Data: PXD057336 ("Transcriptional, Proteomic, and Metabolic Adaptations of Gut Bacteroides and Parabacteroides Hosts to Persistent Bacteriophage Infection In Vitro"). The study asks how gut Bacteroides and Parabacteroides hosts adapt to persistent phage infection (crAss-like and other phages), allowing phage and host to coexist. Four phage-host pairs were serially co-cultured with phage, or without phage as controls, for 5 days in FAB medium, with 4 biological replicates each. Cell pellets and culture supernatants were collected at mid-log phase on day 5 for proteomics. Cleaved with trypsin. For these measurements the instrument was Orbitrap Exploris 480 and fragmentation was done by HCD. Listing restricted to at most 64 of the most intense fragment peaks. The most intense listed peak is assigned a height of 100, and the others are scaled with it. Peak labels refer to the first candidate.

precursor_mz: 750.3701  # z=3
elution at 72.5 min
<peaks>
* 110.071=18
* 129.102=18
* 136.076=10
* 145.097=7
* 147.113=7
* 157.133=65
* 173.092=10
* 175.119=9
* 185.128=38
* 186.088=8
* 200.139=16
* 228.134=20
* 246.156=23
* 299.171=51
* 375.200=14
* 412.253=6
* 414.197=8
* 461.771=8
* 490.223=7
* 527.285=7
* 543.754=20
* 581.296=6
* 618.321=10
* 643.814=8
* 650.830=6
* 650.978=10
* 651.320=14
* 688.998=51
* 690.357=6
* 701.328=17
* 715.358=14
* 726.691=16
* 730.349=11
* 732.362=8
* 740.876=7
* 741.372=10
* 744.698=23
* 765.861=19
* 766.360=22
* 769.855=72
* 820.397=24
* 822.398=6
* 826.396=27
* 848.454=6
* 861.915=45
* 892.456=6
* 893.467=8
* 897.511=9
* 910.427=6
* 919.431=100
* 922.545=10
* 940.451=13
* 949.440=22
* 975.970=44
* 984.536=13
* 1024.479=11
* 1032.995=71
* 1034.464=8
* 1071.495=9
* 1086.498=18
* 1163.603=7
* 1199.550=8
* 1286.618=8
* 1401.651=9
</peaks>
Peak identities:
* 110.071 = immonium H
* 157.133 = a2
* 175.119 = y1
* 185.128 = b2
* 200.139 = int(AK)
* 228.134 = int(LN)
* 246.156 = y2
* 299.171 = b3
* 375.200 = y3
* 412.253 = b4
* 414.197 = int(NLDA)
* 490.223 = y4
* 527.285 = b5
* 543.754 = y9 2+
* 581.296 = b6-NH3
* 618.321 = y5
* 643.814 = y11 2+
* 650.830 = b12 2+
* 650.978 = y17 3+
* 688.998 = y18 3+
* 701.328 = y12 2+
* 715.358 = b13 2+
* 726.691 = y19 3+
* 744.698 = prec-NH3 3+
* 769.855 = y13 2+
* 820.397 = y7
* 826.396 = y14 2+
* 848.454 = b8
* 861.915 = y15 2+
* 910.427 = y16-H2O 2+
* 919.431 = y16 2+
* 949.440 = y8
* 975.970 = y17 2+
* 1024.479 = y18-NH3 2+
* 1032.995 = y18 2+
* 1086.498 = y9
* 1163.603 = b11
* 1286.618 = y11
* 1401.651 = y12
Possible sequences:
1. ALNLDAIHDTVHEMAKDEAR, confident
Modifications: none; Monoisotopic mass: 2248.0906 Da; Precursor mass error: -1.0 ppm; Matched intensity: 78%; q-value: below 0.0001; From protein: NADH peroxidase (DW712_01635, A0A139LS77); Location: 151-170; Organism: Bacteroides intestinalis; Neutral mass: 2248.088 Da